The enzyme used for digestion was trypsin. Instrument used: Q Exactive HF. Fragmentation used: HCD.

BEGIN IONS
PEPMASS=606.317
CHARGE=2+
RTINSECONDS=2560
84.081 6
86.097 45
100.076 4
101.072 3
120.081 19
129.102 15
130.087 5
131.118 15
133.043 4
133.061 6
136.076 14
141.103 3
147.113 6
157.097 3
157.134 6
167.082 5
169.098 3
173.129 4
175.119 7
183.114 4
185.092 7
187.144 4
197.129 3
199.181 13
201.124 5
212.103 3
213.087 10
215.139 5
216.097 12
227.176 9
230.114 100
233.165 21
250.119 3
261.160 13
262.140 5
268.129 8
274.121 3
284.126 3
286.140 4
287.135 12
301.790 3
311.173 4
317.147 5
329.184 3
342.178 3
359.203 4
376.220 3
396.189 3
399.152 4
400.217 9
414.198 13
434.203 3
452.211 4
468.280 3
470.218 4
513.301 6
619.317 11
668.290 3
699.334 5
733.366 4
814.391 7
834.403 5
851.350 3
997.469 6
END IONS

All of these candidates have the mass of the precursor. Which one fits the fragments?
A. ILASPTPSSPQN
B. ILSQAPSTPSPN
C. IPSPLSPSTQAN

ILSQAPSTPSPN (B).

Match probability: 99%
Peak annotations: 230.114: y2, 86.097: imm. L/I, 199.181: a2, 414.198: y4, 216.097: internal SQ, 287.135: internal SQA, 213.087: y2-NH3, 227.176: b2, 400.217: internal LSQA, 268.129: internal PST-H2O, 185.092: internal PS, 513.301: b5, 133.061: y1, 699.334: y7, 317.147: y3, 201.124: internal LS, 167.082: internal PS-H2O, 286.140: internal PST, 183.114: internal LS-H2O, 173.129: internal LS-CO, 311.173: internal LSQ-H2O, 157.097: internal PS-CO, 329.184: internal LSQ, 101.072: imm. Q, 141.103: internal AP-CO, 169.098: internal AP, 396.189: y4-H2O, 212.103: y2-H2O